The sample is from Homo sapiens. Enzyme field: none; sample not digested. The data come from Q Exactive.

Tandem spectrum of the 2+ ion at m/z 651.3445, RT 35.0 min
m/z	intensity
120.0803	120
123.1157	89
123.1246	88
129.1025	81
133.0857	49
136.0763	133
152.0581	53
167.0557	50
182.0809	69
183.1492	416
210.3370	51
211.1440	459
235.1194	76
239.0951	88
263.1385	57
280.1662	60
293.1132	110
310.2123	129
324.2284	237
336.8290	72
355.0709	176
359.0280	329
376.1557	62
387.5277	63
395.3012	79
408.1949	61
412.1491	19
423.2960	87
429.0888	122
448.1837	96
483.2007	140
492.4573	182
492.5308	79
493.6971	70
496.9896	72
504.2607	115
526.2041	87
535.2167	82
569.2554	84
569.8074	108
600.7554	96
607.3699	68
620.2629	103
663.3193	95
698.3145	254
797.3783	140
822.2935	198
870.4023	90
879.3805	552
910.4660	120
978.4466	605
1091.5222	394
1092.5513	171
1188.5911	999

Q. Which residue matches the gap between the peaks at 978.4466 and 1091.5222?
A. Gap: 113.0756 | Match: leucine or isoleucine (L/I) | Residue mass: 113.0841

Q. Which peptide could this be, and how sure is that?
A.
#1 LPLVTDKSHEY 99%

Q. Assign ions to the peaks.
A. 182.0809 y1, 448.1837 y3, 535.2167 y4, 663.3193 y5, 879.3805 y7, 978.4466 y8, 1091.5222 y9, 1188.5911 y10, 211.1440 b2, 324.2284 b3, 423.2960 b4, 293.1132 y2-H2O, 183.1492 a2, 395.3012 a4, 310.2123 int PLV, 136.0763 Imm-Y

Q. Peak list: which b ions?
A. b2, b3 and b4.

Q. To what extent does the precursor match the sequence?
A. The error is +6.2 ppm, given a calculated m/z of 651.3404.